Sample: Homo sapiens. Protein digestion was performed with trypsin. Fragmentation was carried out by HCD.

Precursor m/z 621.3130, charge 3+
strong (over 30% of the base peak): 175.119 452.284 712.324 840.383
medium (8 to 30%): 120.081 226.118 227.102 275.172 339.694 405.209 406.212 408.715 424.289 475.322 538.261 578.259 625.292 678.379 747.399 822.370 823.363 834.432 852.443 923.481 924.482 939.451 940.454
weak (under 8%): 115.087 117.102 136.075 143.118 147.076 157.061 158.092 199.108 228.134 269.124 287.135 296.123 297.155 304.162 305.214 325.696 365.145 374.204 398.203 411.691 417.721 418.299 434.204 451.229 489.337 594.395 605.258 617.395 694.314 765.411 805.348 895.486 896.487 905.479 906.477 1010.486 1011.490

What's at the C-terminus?
It is arginine (R).

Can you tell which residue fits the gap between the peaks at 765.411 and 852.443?
The peaks are 87.032 apart, matching serine (S) with residue mass 87.032.

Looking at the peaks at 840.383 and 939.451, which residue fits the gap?
Measured gap 99.068 versus residue mass 99.068: a match to valine (V).

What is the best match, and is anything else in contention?
[+304.2071]-FPESSAVQSSSFER (secure)

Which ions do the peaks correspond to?
F immonium (120.081), y1-NH3 (158.092), y1 (175.119), int(PE-CO) (199.108), y3++ (226.118), int(PE) (227.102), int(VQ) (228.134), y2-NH3 (287.135), y2 (304.162), tag ion (305.214), y7-H2O++ (411.691), a1 (424.289), y3-NH3 (434.204), y3 (451.229), b1 (452.284), y4 (538.261), y5 (625.292), b3 (678.379), y6-H2O (694.314), y6 (712.324), b4-H2O (747.399), b4 (765.411), y7-H2O (822.370), y7-NH3 (823.363), b5-H2O (834.432), y7 (840.383), b5 (852.443), a6 (895.486), a6 isotope (896.487), b6 (923.481), b6 isotope (924.482), y8 (939.451), y9 (1010.486)

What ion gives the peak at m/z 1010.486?
The annotation at m/z 1010.486 is y9, which stands for the last 9 residues (AVQSSSFER), charge 1+.